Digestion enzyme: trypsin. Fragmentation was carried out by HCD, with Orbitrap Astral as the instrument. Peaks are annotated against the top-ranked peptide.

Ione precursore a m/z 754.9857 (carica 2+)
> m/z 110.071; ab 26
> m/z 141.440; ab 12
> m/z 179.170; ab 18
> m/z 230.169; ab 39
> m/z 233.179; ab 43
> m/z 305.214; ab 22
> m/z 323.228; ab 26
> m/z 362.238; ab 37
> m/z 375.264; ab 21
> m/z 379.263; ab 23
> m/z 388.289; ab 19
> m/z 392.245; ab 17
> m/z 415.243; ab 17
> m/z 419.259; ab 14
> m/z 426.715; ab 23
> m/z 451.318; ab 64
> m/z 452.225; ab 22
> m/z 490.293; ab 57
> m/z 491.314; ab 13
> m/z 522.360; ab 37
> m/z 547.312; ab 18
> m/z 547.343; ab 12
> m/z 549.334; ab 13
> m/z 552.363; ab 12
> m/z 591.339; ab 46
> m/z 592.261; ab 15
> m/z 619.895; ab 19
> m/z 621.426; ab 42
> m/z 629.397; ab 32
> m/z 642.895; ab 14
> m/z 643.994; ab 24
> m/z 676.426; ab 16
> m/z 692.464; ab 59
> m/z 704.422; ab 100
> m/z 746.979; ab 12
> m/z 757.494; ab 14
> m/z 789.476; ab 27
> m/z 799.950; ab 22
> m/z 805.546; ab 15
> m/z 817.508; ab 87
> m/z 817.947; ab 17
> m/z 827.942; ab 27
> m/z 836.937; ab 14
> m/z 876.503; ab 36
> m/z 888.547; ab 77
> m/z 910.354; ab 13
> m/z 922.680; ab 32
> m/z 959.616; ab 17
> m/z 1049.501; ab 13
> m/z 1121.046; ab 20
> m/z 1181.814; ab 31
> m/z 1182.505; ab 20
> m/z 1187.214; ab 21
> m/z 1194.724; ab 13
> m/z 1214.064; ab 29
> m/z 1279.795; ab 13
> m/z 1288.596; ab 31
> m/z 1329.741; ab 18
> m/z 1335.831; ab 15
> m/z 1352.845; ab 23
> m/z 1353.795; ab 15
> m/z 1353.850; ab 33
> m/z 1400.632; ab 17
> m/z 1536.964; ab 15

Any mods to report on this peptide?
Yes, list a TMTpro tag on the N-terminus and a TMTpro tag on K9.

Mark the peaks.
305.214 whole tag
362.238 b1
451.318 y1
490.293 b2
522.360 y2
591.339 b3
621.426 y3
676.426 a4
692.464 y4
704.422 b4
805.546 y5
817.508 b5
888.547 b6

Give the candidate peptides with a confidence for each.
[+304.2071]-GQTLLAVAK[+304.2071]
Confidence: near certain, 99%

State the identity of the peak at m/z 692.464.
m/z 692.464 is due to y4, that is, the last 4 residues (AVAK), charge 1+.

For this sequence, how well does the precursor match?
m/z calculated: 754.9864. Resulting error: -1.0 ppm.